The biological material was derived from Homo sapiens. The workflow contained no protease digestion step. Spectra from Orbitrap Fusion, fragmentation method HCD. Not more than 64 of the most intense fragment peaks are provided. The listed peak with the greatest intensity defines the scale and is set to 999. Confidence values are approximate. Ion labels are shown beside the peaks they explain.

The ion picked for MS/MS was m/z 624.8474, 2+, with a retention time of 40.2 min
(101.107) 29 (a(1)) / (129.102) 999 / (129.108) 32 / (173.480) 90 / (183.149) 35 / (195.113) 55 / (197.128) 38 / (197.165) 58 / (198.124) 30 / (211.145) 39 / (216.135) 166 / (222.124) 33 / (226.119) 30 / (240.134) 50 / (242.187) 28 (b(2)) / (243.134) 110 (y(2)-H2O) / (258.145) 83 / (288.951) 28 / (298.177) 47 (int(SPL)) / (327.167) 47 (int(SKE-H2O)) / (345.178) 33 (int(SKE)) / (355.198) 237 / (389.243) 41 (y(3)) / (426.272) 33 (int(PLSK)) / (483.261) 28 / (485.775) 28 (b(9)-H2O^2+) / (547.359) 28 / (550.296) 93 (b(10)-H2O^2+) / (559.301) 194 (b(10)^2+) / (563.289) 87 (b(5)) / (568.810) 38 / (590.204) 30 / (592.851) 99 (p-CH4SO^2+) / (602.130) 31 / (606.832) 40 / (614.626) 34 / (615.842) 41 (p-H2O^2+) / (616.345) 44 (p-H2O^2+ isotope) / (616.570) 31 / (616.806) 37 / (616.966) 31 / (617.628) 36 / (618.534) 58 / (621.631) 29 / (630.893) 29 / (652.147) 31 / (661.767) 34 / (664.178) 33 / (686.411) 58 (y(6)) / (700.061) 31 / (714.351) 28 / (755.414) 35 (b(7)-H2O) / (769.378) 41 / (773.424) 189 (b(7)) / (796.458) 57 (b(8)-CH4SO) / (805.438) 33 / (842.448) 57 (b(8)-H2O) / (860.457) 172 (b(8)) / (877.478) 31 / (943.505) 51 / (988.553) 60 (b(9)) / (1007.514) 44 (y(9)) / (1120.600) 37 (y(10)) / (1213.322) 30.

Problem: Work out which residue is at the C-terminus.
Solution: Leucine or isoleucine (L/I).

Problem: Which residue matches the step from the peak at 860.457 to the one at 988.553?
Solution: Difference 128.096, in line with lysine (K) (residue mass 128.095).

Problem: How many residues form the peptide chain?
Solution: 11 residues in total.

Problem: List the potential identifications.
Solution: KIM[Oxidation]SSPLSKEL
Chance of being right: 99%